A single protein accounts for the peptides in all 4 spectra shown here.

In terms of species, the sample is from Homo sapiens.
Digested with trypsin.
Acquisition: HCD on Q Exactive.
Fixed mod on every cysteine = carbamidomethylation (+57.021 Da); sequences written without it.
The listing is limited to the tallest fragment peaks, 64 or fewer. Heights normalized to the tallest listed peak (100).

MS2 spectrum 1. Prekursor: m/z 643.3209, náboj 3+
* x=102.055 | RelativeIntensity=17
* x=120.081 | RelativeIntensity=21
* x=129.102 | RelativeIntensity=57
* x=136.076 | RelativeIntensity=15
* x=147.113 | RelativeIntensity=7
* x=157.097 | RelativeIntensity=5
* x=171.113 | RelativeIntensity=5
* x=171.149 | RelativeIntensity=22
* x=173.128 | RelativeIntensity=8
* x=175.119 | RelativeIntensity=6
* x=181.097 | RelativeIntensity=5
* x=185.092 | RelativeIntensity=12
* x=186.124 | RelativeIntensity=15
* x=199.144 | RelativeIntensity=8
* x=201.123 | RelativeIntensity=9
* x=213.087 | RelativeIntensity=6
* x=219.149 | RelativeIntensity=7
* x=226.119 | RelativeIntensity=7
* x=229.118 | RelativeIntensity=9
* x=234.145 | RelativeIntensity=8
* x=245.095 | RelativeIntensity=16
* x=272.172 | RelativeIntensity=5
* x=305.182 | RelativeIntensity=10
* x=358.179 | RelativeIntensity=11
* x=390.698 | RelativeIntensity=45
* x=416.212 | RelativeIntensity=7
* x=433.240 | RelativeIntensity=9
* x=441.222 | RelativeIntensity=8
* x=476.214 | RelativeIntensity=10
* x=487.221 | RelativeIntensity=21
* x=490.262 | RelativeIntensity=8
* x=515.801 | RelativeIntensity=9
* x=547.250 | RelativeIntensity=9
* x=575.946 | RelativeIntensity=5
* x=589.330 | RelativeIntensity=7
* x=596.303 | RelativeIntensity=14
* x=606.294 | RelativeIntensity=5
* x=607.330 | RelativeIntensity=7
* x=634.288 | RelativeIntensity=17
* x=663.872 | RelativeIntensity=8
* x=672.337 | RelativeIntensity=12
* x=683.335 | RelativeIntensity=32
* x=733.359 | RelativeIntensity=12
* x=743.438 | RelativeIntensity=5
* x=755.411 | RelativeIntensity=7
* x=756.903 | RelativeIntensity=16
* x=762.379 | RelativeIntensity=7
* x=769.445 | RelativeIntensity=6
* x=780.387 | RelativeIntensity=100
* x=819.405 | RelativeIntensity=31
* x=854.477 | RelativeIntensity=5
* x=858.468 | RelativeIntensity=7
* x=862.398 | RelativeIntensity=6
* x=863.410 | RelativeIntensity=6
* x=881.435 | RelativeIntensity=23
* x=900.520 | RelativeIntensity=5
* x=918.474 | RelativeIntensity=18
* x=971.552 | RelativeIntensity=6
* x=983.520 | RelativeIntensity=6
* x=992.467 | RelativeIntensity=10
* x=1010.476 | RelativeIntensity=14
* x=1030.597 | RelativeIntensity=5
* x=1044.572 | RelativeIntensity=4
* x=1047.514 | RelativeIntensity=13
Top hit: GKPM(ox)LEFVETPSYQASK
Match probability: 0.99
What each peak is: {"780.387": "y7", "129.102": "y1-H2O", "390.698": "y7++", "683.335": "y6", "819.405": "b7", "881.435": "y8", "487.221": "internal PM(ox)LE", "120.081": "Imm-F", "918.474": "b8", "634.288": "internal PM(ox)LEF", "102.055": "Imm-E", "245.095": "internal PM(ox)", "136.076": "Imm-Y", "186.124": "b2", "596.303": "y5", "1010.476": "y9", "1047.514": "b9", "733.359": "internal PM(ox)LEFV", "672.337": "b6", "185.092": "internal PS", "358.179": "internal PM(ox)L", "476.214": "internal PSYQ", "305.182": "y3", "992.467": "y9-H2O", "201.123": "internal VE-CO", "229.118": "internal VE", "547.250": "internal PSYQA", "433.240": "y4", "234.145": "y2", "441.222": "y8++", "762.379": "y7-H2O", "147.113": "y1", "416.212": "y4-NH3", "755.411": "b7-CH4SO", "983.520": "b9-CH4SO", "854.477": "b8-CH4SO", "157.097": "internal PS-CO"}

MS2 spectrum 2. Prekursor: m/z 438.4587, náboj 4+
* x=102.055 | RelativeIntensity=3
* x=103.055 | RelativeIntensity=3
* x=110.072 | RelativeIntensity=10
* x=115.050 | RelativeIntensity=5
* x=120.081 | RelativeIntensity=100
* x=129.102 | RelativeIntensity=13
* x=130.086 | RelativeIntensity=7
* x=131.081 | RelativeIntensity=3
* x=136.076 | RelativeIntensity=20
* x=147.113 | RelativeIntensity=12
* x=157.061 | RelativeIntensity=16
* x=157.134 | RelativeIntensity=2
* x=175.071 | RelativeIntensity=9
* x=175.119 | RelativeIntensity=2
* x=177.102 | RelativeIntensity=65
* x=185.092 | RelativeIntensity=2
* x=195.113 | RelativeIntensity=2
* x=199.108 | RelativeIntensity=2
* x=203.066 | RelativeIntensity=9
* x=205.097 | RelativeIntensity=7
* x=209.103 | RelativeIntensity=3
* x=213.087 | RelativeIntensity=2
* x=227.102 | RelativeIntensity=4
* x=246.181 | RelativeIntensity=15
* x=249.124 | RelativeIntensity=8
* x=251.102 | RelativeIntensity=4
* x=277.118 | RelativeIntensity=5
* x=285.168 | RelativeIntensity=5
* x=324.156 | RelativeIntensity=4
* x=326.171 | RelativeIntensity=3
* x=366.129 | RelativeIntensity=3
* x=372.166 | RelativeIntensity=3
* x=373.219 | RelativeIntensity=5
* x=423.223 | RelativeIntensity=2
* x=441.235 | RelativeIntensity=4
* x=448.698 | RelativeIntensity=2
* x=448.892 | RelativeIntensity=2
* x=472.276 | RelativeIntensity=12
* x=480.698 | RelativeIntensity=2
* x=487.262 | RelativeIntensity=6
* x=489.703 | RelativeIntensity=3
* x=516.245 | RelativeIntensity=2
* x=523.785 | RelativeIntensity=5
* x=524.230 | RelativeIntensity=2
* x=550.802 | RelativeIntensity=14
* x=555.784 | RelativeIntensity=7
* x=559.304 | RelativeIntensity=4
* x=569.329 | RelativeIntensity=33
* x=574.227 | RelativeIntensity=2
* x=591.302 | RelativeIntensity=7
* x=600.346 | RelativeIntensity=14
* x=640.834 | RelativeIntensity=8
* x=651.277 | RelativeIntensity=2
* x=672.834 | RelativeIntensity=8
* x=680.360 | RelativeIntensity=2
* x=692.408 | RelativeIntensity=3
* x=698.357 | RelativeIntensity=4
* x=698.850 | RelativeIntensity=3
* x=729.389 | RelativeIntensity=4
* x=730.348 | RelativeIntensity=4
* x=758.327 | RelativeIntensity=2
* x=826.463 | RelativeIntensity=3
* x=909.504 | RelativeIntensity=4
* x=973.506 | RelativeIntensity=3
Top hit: GFSDYAHM(ox)KEPPEVK
Match probability: 0.99
What each peak is: {"120.081": "Imm-F", "177.102": "a2", "569.329": "y5", "136.076": "Imm-Y", "246.181": "y2", "129.102": "y1-H2O", "472.276": "y4", "147.113": "y1", "110.072": "Imm-H", "175.071": "internal SD-CO", "203.066": "internal SD", "640.834": "y11-CH4SO++", "672.834": "y11++", "555.784": "y9++", "130.086": "y1-NH3", "205.097": "b2", "591.302": "y10++", "523.785": "y9-CH4SO++", "285.168": "y5++", "227.102": "internal EP", "909.504": "y8-CH4SO", "730.348": "y12++", "559.304": "y10-CH4SO++", "324.156": "internal EPP", "209.103": "internal AH", "366.129": "internal SDY", "372.166": "internal YAH", "826.463": "y7", "326.171": "internal PEV", "973.506": "y8", "102.055": "Imm-E", "516.245": "y13+++", "680.360": "y6-H2O", "448.892": "y11+++", "423.223": "internal PPEV", "195.113": "internal PP", "199.108": "internal EP-CO"}

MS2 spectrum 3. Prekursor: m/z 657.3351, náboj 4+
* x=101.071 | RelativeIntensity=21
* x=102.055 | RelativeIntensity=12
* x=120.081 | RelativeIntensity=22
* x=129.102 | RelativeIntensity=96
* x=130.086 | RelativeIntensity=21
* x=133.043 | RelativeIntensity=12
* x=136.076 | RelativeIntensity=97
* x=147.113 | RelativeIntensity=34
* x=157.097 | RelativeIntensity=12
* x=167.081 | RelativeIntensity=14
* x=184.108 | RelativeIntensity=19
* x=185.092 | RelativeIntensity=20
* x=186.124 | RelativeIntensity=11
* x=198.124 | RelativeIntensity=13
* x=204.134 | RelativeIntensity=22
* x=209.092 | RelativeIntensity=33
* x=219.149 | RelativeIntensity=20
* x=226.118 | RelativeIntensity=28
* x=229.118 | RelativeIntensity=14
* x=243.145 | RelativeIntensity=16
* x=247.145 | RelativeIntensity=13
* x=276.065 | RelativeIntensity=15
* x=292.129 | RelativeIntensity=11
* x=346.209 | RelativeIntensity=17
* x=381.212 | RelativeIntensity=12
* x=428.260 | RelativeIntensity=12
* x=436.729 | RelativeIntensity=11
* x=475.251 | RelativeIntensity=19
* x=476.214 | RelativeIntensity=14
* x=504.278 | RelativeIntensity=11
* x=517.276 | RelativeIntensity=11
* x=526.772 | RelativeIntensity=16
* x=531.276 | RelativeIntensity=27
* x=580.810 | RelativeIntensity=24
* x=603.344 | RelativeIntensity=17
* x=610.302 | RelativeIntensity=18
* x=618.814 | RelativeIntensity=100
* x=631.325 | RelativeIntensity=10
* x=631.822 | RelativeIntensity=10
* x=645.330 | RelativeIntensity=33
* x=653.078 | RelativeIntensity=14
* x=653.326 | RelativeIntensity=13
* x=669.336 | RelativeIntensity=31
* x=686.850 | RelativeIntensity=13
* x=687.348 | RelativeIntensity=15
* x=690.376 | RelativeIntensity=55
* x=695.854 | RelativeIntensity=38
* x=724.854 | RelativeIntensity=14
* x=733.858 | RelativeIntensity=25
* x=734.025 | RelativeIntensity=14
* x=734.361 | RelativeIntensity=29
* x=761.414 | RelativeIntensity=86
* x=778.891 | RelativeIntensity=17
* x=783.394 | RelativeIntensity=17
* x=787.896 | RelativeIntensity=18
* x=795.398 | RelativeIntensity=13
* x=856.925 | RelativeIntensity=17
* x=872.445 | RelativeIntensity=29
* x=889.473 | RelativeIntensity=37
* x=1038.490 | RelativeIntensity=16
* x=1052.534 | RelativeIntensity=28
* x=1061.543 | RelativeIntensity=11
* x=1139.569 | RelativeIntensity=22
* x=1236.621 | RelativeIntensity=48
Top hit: NKGKPM(ox)LEFVETPSYQASKEAQK
Match probability: 0.99
What each peak is: {"618.814": "y11++", "136.076": "Imm-Y", "129.102": "y1-H2O", "761.414": "y7", "690.376": "y6", "1236.621": "y11", "695.854": "b12++", "889.473": "y8", "147.113": "y1", "645.330": "b11++", "669.336": "y12++", "872.445": "y8-NH3", "734.361": "y13++ isotope", "1052.534": "y9", "226.118": "b2-NH3", "531.276": "b9++", "733.858": "y13++", "580.810": "b10++", "1139.569": "y10", "120.081": "Imm-F", "130.086": "y1-NH3", "101.071": "Imm-Q", "185.092": "internal PS", "219.149": "internal FV-CO", "475.251": "y4", "787.896": "b14++", "610.302": "y11-NH3++", "346.209": "y3", "783.394": "y14++", "856.925": "y15++", "778.891": "b14-H2O++", "603.344": "y5", "243.145": "b2", "526.772": "y9++", "687.348": "b12-NH3++", "229.118": "internal VE", "167.081": "internal PS-H2O", "653.078": "precursor-NH3++++", "476.214": "internal PSYQ", "724.854": "y13-H2O++", "686.850": "b12-H2O++", "795.398": "y21+++", "247.145": "internal FV", "653.326": "precursor-NH3++++ isotope", "381.212": "y7++", "102.055": "Imm-E", "157.097": "internal PS-CO", "428.260": "b4", "436.729": "y8-NH3++", "186.124": "internal KG", "292.129": "internal YQ", "1061.543": "b9"}

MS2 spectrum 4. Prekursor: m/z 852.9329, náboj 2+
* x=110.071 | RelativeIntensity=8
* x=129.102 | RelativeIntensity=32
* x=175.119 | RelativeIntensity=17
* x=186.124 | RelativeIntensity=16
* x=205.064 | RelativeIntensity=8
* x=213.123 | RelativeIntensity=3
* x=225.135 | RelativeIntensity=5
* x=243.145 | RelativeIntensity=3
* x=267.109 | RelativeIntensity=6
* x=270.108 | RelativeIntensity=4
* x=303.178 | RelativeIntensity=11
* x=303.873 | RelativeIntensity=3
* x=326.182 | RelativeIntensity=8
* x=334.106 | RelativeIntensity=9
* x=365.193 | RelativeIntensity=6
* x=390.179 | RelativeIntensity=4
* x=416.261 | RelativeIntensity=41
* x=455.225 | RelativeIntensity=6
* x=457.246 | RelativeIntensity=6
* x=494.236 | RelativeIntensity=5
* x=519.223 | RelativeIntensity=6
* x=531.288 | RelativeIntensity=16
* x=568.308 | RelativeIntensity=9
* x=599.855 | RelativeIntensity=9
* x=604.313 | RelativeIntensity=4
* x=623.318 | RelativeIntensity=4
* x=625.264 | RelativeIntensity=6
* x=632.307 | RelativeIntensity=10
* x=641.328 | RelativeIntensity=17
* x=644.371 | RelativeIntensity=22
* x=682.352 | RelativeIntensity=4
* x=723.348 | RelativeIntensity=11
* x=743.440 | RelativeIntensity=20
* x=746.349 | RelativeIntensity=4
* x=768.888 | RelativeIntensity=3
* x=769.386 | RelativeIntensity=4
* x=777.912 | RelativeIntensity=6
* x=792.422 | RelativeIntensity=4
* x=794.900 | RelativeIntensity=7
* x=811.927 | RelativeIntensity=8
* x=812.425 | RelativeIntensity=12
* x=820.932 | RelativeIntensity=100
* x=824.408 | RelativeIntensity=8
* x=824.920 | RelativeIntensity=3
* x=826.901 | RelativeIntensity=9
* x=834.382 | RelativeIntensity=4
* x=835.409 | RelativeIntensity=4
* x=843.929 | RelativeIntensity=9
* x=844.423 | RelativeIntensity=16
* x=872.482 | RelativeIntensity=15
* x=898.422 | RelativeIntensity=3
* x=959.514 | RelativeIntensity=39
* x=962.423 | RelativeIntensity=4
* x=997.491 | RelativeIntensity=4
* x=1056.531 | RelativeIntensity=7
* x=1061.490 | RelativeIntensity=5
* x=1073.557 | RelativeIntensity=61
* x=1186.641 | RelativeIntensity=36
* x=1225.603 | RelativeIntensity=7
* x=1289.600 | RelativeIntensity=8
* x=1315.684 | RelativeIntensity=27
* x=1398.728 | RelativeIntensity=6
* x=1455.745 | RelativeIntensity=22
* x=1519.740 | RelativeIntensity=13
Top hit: GKGM(ox)ELNSEVLDIQR
Match probability: 0.99
What each peak is: {"820.932": "precursor-CH4SO++", "1073.557": "y9", "416.261": "y3", "959.514": "y8", "1186.641": "y10", "1315.684": "y11", "644.371": "y5", "1455.745": "y13-CH4SO", "743.440": "y6", "175.119": "y1", "844.423": "precursor-NH3++", "186.124": "b2", "531.288": "y4", "872.482": "y7", "1519.740": "y13", "723.348": "y12-NH3++", "303.178": "y2", "632.307": "b6", "843.929": "precursor-H2O++", "568.308": "b6-CH4SO", "334.106": "internal GM(ox)E", "205.064": "internal GM(ox)", "326.182": "b4-CH4SO", "1289.600": "b12", "1225.603": "b12-CH4SO", "1056.531": "y9-NH3", "455.225": "b5-CH4SO", "1398.728": "y12-CH4SO", "519.223": "b5", "225.135": "b3-H2O", "1061.490": "b10", "390.179": "b4", "769.386": "b8-CH4SO", "604.313": "a6", "682.352": "b7-CH4SO", "997.491": "b10-CH4SO", "746.349": "b7", "962.423": "b9", "898.422": "b9-CH4SO", "243.145": "b3"}

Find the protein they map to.
Nebulette (NEBL, O76041).

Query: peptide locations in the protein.
GFSDYAHMKEPPEVK (135-149), NKGKPMLEFVETPSYQASKEAQK (346-368), GKPMLEFVETPSYQASK (348-364), GKGMELNSEVLDIQR (422-436).

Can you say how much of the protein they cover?
The coverage comes to 53 of 1014 residues, or 5%.